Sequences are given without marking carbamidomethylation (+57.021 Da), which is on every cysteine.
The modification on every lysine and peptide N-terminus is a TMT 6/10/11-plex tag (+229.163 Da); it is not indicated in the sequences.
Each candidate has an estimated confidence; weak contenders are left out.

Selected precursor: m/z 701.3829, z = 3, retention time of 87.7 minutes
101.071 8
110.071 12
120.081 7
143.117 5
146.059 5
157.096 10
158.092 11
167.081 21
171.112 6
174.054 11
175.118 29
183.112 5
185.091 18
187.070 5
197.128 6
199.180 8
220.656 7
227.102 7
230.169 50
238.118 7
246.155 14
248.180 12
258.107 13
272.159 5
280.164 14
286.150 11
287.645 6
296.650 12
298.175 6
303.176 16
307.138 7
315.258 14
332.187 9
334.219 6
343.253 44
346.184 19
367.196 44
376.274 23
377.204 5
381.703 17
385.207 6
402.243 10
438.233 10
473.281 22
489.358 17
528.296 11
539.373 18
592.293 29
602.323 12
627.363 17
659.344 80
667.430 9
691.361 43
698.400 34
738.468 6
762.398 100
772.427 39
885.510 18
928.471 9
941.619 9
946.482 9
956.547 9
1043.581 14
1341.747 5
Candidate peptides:
1. M(+15.99)SQVAPSLSALIGEAVGAR	0.99
Chemical formula: C87[13C]4H157N24[15N]O29S | Mass error: -6.4 ppm | Share of listed intensity explained: 66% | Bond coverage: 16 of 18 | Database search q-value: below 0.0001 | Order not fixed by the main ion series: S2-Q3, P6-S7
Labelled peaks: 101.071 -> immonium Q, 143.117 -> internal VA-CO, 157.096 -> internal VG, 158.092 -> y1-NH3, 167.081 -> internal PS-H2O, 171.112 -> internal VA, 175.118 -> y1, 185.091 -> internal PS, 187.070 -> internal GE, 230.169 -> whole tag, 246.155 -> y2, 258.107 -> internal GEA, 272.159 -> internal LSA, 280.164 -> internal PSL-H2O, 286.150 -> y3-NH3, 298.175 -> internal PSL, 303.176 -> y3, 377.204 -> b1, 385.207 -> internal PSLS, 402.243 -> y4, 473.281 -> y5, 528.296 -> b3-CH4SO, 592.293 -> b3, 602.323 -> y6, 627.363 -> b4-CH4SO, 659.344 -> y7, 691.361 -> b4, 698.400 -> b5-CH4SO, 762.398 -> b5, 772.427 -> y8, 885.510 -> y9, 928.471 -> b7-H2O, 946.482 -> b7, 956.547 -> y10, 1043.581 -> y11

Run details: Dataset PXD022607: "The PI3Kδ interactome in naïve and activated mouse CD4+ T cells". This one is from Mus musculus. Protease: trypsin. Data were collected with HCD fragmentation on Q Exactive Plus.